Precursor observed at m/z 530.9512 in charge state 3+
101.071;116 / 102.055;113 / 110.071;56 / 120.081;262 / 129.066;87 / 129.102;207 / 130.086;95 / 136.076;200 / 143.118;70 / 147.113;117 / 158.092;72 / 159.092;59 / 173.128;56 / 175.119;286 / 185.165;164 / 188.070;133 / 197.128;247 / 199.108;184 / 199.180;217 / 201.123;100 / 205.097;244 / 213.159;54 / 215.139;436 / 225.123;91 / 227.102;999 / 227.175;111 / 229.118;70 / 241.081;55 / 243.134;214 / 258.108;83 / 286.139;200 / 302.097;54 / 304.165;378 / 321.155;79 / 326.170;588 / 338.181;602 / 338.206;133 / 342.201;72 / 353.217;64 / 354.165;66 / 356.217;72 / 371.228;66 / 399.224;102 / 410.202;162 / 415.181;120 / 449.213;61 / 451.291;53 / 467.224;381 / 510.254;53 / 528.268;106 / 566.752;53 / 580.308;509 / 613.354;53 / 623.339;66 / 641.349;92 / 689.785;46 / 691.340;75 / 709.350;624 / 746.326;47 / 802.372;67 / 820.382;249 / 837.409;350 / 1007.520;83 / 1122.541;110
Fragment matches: y1 +R = 175.119, y2 +Y = 338.181, y3 +E = 467.224, y4 +L = 580.308, y5 +E = 709.350, y6 +Q = 837.409, y8 +GL = 1007.520, y9 +D = 1122.541, b2 +EI = 243.134, b3 +L = 356.217, b6 +LDG = 641.349, y1-NH3 = 158.092, y2-NH3 = 321.155, y3-H2O = 449.213, y5-H2O = 691.340, y6-NH3 = 820.382, y6-H2O^2+ = 410.202, b2-H2O = 225.123, b3-H2O = 338.206, b4-H2O = 451.291, b6-H2O = 623.339, a1 = 102.055, a2 = 215.139, a6 = 613.354, IL-CO internal = 199.180, LD-CO internal = 201.123, IL internal = 227.175, LD internal = 229.118, QE internal = 258.108, LDG internal = 286.139, LLD internal = 342.201, LLDG internal = 399.224, imm(Q) = 101.071, imm(Y) = 136.076
Proposed sequence: EILLDGLQELEYR
Confidence in the match: near certain, 99%
Alternatives: none
Mods: none; Formula: C71H115N17O24; Calculated monoisotopic mass: 1589.8301 Da; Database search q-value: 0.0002; Residues whose order the peaks leave open: E1-I2

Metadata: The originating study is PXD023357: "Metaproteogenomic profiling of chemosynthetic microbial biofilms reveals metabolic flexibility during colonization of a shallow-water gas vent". Sample conditions: organism: microbial mat metagenome (Epsilon- and Gammaproteobacteria); material: filamentous microbial biofilm; setting: shallow-water marine gas vent, about 3 m depth; extract: total protein, Laemmli buffer and urea, in-gel trypsin digest; method: label-free nanoLC-MS/MS, C18, Q Exactive HF, data-dependent acquisition. Proteins were digested with trypsin.